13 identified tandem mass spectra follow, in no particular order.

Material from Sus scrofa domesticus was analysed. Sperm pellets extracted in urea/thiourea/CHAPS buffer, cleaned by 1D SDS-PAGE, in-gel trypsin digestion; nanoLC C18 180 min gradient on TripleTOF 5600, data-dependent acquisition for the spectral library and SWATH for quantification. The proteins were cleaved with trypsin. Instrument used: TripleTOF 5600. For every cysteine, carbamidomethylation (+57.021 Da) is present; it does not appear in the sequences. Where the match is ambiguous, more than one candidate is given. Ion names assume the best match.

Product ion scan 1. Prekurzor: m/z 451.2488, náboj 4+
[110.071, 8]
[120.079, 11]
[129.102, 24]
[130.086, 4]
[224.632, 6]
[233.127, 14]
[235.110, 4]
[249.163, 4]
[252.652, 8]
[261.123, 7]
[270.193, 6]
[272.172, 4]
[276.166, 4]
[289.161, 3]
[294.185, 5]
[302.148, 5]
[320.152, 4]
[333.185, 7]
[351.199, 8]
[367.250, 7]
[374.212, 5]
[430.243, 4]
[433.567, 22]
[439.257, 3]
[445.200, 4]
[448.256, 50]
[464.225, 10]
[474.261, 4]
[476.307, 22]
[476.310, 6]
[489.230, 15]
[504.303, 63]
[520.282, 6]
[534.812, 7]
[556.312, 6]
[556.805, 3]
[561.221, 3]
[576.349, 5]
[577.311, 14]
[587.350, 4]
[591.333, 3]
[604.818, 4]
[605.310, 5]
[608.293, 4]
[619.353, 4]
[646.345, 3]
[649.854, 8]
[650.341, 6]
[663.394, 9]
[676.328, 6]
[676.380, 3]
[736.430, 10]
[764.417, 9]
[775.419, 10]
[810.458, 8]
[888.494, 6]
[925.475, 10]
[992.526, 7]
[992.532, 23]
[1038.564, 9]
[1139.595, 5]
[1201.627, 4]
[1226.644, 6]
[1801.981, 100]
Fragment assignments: y2 +FK (294.185) | y3 +G (351.199) | y4 +P (448.256) | y4(2+) (224.632) | y5 +K (576.349) | y6 +S (663.394) | y7 +F (810.458) | y8 +D (925.475) | y9 +L (1038.564) | y10 +Y (1201.627) | y11(2+) +P (649.854) | y11(3+) (433.567) | b2 +RL (270.193) | b3 +P (367.250) | b4 +H (504.303) | b4(2+) (252.652) | b6 +PY (764.417) | b7(2+) +L (439.257) | b8 +D (992.532) | b9 +F (1139.595) | b10 +S (1226.644) | y1-H2O (129.102) | y1-NH3 (130.086) | y6-NH3 (646.345) | b7-H2O(2+) (430.243) | b10-H2O(2+) (604.818) | b10-NH3(2+) (605.310) | a4 (476.310) | a6 (736.430) | precursor (1801.981) | int PY-CO (233.127) | int FS (235.110) | int PY (261.123) | int PGF (302.148) | immonium H (110.071) | immonium F (120.079)
Call: RLPHPYLDFSKPGFK
Conf.: 0.99
Formula: C87H128N22O20 | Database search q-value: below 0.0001

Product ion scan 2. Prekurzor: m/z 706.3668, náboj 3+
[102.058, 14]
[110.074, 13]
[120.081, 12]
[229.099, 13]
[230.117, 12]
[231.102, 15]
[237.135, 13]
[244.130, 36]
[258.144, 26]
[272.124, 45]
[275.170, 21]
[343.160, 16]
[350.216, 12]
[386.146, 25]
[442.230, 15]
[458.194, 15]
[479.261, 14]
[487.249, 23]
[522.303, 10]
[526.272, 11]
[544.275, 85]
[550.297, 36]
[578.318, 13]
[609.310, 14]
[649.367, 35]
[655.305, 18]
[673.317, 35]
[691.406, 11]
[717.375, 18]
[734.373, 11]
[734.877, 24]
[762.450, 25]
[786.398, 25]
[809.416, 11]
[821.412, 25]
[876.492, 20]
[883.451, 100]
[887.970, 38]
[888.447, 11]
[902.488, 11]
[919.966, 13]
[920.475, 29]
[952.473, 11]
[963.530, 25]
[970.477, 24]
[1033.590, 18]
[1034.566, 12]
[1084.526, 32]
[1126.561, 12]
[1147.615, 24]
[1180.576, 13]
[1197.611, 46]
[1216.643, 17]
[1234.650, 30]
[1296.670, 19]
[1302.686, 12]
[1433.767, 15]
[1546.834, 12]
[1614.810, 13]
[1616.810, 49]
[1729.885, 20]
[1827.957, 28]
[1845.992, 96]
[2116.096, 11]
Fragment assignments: y2 +QK (275.170) | y4 +PD (487.249) | y4(2+) (244.130) | y5 +G (544.275) | y6 +E (673.317) | y7 +L (786.398) | y8 +P (883.451) | y8(2+) (442.230) | y9 +S (970.477) | y10 +N (1084.526) | y11 +L (1197.611) | y12 +V (1296.670) | y13 +H (1433.767) | y13(2+) (717.375) | y14 +L (1546.834) | y16(2+) +DI (887.970) | y17 +A (1845.992) | b3 +DGV (272.124) | b4 +A (343.160) | b5 +D (458.194) | b8 +ILH (821.412) | b9 +V (920.475) | b11 +LN (1147.615) | b12 +S (1234.650) | y2-NH3 (258.144) | y5-H2O (526.272) | y6-H2O (655.305) | y9-H2O (952.473) | y11-NH3 (1180.576) | y17-H2O (1827.957) | b9-H2O (902.488) | b12-H2O (1216.643) | b12-NH3(2+) (609.310) | int HV (237.135) | int LHV (350.216) | int DILH (479.261) | immonium H (110.074)
Call: DGVADILHVLNSPLEGPDQK
Conf.: 0.99
Formula: C92H149N25O32 | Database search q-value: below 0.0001

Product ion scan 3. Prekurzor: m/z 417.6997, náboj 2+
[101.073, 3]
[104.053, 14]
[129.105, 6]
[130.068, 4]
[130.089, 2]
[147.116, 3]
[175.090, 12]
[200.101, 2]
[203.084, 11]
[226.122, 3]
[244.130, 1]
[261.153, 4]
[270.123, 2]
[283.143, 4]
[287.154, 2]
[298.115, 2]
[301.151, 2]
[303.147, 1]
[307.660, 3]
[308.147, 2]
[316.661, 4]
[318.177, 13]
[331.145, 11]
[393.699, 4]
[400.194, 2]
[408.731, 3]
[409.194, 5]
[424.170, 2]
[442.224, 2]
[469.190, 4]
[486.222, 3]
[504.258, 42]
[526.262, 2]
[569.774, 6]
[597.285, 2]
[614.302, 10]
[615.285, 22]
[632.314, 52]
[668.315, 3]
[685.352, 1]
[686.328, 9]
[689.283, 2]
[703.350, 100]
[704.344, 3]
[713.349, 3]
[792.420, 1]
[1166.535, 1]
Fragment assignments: y1 +K (147.116) | y2 +N (261.153) | y3 +G (318.177) | y4 +W (504.258) | y5 +Q (632.314) | y5(2+) (316.661) | y6 +A (703.350) | b2 +MA (203.084) | b3 +Q (331.145) | y1-NH3 (130.089) | y2-NH3 (244.130) | y3-NH3 (301.151) | y5-NH3 (615.285) | y5-NH3(2+) (308.147) | y6-NH3 (686.328) | a2 (175.090) | a3 (303.147) | int AQ (200.101) | immonium M (104.053)
Call: MAQWGNK
Conf.: 0.99
Formula: C36H55N11O10S | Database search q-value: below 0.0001

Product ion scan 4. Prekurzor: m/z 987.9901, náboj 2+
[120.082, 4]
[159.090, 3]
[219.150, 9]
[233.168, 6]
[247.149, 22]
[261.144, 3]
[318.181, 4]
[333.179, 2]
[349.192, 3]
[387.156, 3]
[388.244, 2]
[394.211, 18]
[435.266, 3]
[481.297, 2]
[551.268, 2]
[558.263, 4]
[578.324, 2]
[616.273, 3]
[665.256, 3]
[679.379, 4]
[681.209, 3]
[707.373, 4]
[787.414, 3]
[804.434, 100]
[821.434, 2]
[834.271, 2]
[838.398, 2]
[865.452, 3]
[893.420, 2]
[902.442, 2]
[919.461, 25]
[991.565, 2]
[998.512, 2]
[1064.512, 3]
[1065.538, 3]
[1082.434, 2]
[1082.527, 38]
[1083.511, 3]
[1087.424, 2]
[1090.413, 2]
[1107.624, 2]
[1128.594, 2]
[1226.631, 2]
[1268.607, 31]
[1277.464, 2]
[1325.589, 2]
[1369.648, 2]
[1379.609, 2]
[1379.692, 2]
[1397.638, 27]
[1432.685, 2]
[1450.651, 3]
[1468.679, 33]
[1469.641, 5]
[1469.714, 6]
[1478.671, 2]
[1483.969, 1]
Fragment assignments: y3 +LFR (435.266) | y7 (804.434) | y8 +D (919.461) | y9 +Y (1082.527) | y11 +EW (1397.638) | y12 +A (1468.679) | b3 +FVF (394.211) | b5 +IA (578.324) | b6 +E (707.373) | b10 (1268.607) | y7-NH3 (787.414) | y8-NH3 (902.442) | y9-H2O (1064.512) | y12-H2O (1450.651) | a2 (219.150) | a6 (679.379) | immonium F (120.082) | immonium W (159.090)
Call: FVFIAEWYDPNASLFR
Conf.: 0.99
Formula: C97H131N21O24 | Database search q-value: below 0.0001

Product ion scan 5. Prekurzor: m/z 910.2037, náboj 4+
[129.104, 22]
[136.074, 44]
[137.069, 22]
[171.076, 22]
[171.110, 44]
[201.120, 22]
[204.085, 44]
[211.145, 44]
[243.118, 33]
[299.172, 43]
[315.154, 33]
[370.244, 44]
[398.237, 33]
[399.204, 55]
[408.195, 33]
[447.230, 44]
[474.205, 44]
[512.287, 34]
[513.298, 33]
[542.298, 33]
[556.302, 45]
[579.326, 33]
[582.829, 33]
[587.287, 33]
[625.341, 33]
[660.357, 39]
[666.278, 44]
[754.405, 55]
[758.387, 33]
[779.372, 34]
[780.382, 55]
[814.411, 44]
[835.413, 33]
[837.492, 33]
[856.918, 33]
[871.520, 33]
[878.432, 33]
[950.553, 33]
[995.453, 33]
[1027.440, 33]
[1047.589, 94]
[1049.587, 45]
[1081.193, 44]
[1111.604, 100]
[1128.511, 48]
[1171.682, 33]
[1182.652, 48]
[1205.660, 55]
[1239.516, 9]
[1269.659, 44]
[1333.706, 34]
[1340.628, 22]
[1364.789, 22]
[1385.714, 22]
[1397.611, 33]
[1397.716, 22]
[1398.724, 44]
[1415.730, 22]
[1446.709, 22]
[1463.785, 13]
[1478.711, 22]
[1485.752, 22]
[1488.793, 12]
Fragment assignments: y3 +HSR (399.204) | y4 +L (512.287) | y10 (1182.652) | y11 +S (1269.659) | y13 +GA (1397.716) | y16(2+) +DAE (856.918) | b2 +VA (171.110) | b4 +AG (299.172) | b5 +V (398.237) | a5 (370.244)
Call: VAAGVLCELAQDKEAADAIDAEGASSPLMELLHSR
Conf.: 0.90
Formula: C153H253N43O55S2 | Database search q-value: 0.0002

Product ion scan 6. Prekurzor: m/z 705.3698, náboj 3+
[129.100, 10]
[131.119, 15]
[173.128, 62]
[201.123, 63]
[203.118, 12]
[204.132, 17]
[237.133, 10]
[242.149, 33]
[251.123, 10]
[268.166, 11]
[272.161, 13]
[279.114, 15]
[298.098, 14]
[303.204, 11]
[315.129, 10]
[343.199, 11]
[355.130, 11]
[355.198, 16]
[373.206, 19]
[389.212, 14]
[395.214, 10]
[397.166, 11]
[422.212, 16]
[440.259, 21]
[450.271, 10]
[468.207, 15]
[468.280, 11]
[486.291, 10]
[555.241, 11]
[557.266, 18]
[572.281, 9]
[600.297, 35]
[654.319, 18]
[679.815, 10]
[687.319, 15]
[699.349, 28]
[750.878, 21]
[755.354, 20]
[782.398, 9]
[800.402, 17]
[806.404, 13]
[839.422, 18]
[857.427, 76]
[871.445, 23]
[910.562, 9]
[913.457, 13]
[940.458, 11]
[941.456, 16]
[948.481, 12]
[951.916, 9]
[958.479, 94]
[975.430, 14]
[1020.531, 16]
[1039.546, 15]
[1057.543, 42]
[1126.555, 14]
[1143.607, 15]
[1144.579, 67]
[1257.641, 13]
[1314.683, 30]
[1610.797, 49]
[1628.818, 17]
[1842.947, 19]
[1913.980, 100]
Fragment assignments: y2 +GK (204.132) | y3 +V (303.204) | y4 +H (440.259) | y5 +C (600.297) | y6 +V (699.349) | y9 +TGT (958.479) | y11 +SV (1144.579) | y12 +L (1257.641) | y15(2+) +GEG (750.878) | y16 +Q (1628.818) | y17(2+) +L (871.445) | y18 +T (1842.947) | y19 +A (1913.980) | b2 +TV (201.123) | b3 +A (272.161) | b4 +T (373.206) | b5 +L (486.291) | b8 +QGE (800.402) | b9 +G (857.427) | b11 +LS (1057.543) | b14 +VTG (1314.683) | y9-H2O (940.458) | y9-NH3 (941.456) | y11-H2O (1126.555) | y16-H2O (1610.797) | y16-NH3(2+) (806.404) | y18-NH3(2+) (913.457) | y19-H2O(2+) (948.481) | b4-H2O (355.198) | b5-H2O (468.280) | b8-H2O (782.398) | b9-H2O (839.422) | b11-H2O (1039.546) | a2 (173.128) | int HV (237.133) | int LQ (242.149) | int CH (298.098) | int QGE (315.129) | int TLQ (343.199) | int VCH (397.166)
Call: TVATLQGEGLSVTGTVCHVGK
Conf.: 0.99
Formula: C89H152N26O31S | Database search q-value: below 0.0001

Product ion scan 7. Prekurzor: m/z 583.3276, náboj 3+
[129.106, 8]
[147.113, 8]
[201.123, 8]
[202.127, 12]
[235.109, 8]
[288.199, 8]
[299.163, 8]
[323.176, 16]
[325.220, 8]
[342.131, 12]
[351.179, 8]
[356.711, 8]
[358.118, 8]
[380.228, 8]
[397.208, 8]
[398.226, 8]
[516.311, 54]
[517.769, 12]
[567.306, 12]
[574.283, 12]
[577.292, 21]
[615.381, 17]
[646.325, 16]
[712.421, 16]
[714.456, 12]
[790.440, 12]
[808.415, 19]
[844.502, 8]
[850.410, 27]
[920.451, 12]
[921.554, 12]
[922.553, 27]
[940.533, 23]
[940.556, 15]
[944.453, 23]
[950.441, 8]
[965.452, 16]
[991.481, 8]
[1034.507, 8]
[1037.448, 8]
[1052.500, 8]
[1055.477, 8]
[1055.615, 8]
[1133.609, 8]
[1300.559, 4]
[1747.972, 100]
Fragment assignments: y1 +K (147.113) | y5 (516.311) | y6 +V (615.381) | y7 +V (714.456) | y9 +PE (940.556) | b4 (351.179) | b10 (1034.507) | b10(2+) (517.769) | b11 +V (1133.609) | b11(2+) (567.306) | y2-NH3 (201.123) | y9-H2O (922.553) | precursor (1747.972) | int DPE (342.131)
Call: GGVHLTKDPEVVGQLAK
Conf.: 0.90
Formula: C77H130N22O24 | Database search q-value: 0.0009

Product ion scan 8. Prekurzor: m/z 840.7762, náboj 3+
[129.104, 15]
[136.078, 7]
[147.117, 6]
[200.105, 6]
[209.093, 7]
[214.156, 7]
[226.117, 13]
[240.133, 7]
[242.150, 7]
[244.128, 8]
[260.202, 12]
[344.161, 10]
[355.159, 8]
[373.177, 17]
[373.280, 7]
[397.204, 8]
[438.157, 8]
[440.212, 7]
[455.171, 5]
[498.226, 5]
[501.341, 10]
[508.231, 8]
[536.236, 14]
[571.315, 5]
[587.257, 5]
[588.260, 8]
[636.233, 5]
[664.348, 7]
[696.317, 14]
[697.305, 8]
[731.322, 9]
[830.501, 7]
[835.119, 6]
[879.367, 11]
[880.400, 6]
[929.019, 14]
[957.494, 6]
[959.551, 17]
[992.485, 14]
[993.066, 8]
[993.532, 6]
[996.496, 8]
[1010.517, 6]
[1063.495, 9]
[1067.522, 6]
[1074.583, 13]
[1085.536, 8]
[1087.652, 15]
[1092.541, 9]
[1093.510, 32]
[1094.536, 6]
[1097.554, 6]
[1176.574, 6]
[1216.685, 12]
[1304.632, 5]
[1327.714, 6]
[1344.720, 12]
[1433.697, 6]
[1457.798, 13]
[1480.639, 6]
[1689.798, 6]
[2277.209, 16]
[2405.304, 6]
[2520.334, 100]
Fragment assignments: y3 +LLK (373.280) | y4 +Q (501.341) | y7 +SEI (830.501) | y8 +E (959.551) | y9 +K (1087.652) | y10 +E (1216.685) | y11 +Q (1344.720) | y12 +L (1457.798) | y16(2+) (929.019) | y17(2+) +Q (993.066) | y18(2+) +Y (1074.583) | y19 +E (2277.209) | y20 +K (2405.304) | b2 +DK (244.128) | b3 +E (373.177) | b4 +Y (536.236) | b8 (992.485) | b9 +A (1063.495) | b10 +L (1176.574) | b11 +Q (1304.632) | b12 +E (1433.697) | b17(2+) (1010.517) | y1-H2O (129.104) | y11-NH3 (1327.714) | y11-NH3(2+) (664.348) | b2-H2O (226.117) | b3-H2O (355.159) | precursor-NH3(3+) (835.119) | precursor (2520.334) | int QI-CO (214.156) | int QI (242.150) | immonium Y (136.078)
Call: DKEYQSQIALQEKESEIQLLK
Conf.: 0.99
Formula: C110H182N28O39 | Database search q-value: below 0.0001

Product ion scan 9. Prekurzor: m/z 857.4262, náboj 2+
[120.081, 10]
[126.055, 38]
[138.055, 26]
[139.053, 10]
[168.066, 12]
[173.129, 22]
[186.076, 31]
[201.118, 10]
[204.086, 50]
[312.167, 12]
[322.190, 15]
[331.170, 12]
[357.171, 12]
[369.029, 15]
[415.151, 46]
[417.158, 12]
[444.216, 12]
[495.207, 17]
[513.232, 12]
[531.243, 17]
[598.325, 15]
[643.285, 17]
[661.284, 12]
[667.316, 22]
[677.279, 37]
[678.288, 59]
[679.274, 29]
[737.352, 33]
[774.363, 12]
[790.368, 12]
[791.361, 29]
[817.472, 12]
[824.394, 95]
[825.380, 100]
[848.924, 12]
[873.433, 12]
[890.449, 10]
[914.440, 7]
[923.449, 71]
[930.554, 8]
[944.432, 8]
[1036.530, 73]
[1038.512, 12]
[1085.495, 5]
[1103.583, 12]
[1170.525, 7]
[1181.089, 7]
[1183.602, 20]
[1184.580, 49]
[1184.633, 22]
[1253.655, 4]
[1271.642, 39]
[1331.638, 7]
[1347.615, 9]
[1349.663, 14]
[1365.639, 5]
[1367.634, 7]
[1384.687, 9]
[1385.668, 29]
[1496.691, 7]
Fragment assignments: y2 +FR (322.190) | y6 (737.352) | y7 +S (824.394) | y8 +V (923.449) | y9 +L (1036.530) | y10 +F (1183.602) | y12 +NS (1384.687) | b4 (444.216) | b5 +S (531.243) | b8 +FLV (890.449) | y12-NH3 (1367.634) | y13-NH3 (1496.691) | b5-H2O (513.232) | b6-NH3 (661.284) | b7-NH3 (774.363) | b8-NH3 (873.433) | a2 (173.129) | precursor-NH3(2+) (848.924) | immonium F (120.081)
Call: SLENSFLVSATNEFR
Conf.: 0.99
Formula: C75H116N20O26 | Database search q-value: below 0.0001

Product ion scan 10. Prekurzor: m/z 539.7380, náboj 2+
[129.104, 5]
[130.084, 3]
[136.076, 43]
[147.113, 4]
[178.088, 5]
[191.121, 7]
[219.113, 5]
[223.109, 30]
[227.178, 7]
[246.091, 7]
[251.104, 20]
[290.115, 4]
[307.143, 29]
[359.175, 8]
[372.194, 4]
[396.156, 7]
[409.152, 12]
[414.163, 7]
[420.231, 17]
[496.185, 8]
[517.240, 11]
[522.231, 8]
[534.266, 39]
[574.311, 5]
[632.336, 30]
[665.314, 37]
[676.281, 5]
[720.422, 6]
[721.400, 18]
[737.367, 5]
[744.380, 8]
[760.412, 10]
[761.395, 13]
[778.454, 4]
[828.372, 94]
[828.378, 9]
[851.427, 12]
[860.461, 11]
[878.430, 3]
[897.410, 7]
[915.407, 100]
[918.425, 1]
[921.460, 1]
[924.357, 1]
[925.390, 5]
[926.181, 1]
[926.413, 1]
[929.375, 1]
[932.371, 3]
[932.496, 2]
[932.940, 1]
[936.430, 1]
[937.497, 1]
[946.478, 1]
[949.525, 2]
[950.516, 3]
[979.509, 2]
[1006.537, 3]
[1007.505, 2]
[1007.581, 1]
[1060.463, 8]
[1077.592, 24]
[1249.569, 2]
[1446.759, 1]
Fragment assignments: y1 +K (147.113) | y2 +C (307.143) | y3 +I (420.231) | y4 +N (534.266) | y5 +M (665.314) | y6 +Y (828.372) | y7 +S (915.407) | b2 +YS (251.104) | b3 +Y (414.163) | b7 (932.371) | y1-H2O (129.104) | y1-NH3 (130.084) | y2-NH3 (290.115) | y4-NH3 (517.240) | y7-H2O (897.410) | b3-H2O (396.156) | a2 (223.109) | int MN (246.091) | int MNI (359.175) | int YMN (409.152) | int SYMN (496.185) | immonium Y (136.076)
Call: YSYMNICK
Conf.: 0.99
Formula: C47H71N11O14S2 | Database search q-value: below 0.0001

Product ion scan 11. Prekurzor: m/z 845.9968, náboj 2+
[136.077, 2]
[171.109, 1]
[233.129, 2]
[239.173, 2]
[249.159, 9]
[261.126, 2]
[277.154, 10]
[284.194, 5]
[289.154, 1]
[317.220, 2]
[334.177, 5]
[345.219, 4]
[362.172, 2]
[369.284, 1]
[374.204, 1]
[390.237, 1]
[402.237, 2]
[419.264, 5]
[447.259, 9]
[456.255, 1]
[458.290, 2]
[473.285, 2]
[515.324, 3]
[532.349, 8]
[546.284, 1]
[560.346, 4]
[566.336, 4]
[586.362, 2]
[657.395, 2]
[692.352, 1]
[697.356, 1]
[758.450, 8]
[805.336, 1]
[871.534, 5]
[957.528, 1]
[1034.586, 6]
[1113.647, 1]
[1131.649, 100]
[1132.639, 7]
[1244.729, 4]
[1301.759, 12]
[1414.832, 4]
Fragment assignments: y3 +GLR (345.219) | y4 +Q (473.285) | y5 +I (586.362) | y7 +TA (758.450) | y8 +L (871.534) | y10 +PY (1131.649) | y10(2+) (566.336) | y11 +L (1244.729) | y12 +G (1301.759) | y13 +L (1414.832) | b2 +LY (277.154) | b3 +L (390.237) | b4 +G (447.259) | b5 +L (560.346) | b6 +P (657.395) | b9 +YLT (1034.586) | y4-NH3 (456.255) | y10-H2O (1113.647) | a2 (249.159) | a4 (419.264) | a5 (532.349) | int LGL (284.194) | int YLG (334.177) | int LPY (374.204) | immonium Y (136.077)
Call: LYLGLPYLTAIQGLR
Conf.: 0.99
Formula: C81H131N19O20 | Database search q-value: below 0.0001

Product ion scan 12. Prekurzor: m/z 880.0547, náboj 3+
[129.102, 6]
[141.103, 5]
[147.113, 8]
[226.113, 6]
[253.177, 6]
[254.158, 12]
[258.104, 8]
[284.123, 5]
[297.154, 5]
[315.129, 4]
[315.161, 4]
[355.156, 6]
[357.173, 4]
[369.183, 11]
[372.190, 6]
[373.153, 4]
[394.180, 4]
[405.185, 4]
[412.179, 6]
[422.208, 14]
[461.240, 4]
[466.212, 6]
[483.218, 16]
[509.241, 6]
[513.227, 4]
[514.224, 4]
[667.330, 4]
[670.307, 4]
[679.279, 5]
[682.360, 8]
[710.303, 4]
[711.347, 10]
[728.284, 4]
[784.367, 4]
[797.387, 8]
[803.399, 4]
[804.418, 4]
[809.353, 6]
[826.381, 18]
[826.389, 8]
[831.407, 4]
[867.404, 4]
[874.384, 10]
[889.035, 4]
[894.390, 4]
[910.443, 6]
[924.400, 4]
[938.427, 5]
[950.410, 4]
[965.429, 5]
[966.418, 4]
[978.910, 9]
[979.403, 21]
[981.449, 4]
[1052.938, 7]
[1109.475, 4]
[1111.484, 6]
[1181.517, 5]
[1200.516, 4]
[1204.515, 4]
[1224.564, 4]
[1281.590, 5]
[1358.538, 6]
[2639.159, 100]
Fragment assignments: y1 +K (147.113) | y4 +SGM (422.208) | y6 +FI (682.360) | y7 +D (797.387) | y11 (1281.590) | b2 +RP (254.158) | b3 +D (369.183) | b6 +RGE (711.347) | b7 +D (826.381) | b11(2+) (679.279) | b16(2+) (978.910) | y1-H2O (129.102) | y4-NH3 (405.185) | b7-NH3 (809.353) | precursor-NH3(3+) (874.384) | b16(2+)+i (979.403)
Call: RPDRGEDQCQDNQELDFISGMK
Conf.: 0.90
Formula: C106H168N34O41S2 | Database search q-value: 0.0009

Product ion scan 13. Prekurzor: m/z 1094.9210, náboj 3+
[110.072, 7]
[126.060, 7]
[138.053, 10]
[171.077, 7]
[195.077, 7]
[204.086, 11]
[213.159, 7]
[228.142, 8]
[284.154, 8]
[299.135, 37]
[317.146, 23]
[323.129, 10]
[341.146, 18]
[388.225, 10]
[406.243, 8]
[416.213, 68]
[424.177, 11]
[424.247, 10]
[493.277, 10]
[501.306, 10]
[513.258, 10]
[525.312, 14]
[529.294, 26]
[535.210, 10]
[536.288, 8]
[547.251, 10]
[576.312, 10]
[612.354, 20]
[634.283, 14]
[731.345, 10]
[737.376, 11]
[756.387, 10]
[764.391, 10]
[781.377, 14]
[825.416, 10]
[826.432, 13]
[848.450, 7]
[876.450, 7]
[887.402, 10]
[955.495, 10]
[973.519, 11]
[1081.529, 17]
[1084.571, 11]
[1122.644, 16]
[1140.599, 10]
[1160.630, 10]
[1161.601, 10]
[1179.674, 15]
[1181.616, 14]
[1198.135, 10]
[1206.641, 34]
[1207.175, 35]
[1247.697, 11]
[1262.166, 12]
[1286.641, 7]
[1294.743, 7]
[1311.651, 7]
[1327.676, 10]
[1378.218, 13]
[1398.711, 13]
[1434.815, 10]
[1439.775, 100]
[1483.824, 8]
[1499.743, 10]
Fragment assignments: y10 (1122.644) | y11 +G (1179.674) | y13 +PY (1439.775) | y22(2+) (1206.641) | y27(2+) (1483.824) | b3 +STQ (317.146) | b4 +V (416.213) | b5 +I (529.294) | b22(2+) (1198.135) | y23-NH3(2+) (1262.166) | b2-H2O (171.077) | b3-H2O (299.135) | a5 (501.306) | int PNE (341.146) | immonium H (110.072)
Call: STQVITIQPNETVLTAFPYGPHTSLLDVLK
Conf.: 0.90
Formula: C150H240N36O46 | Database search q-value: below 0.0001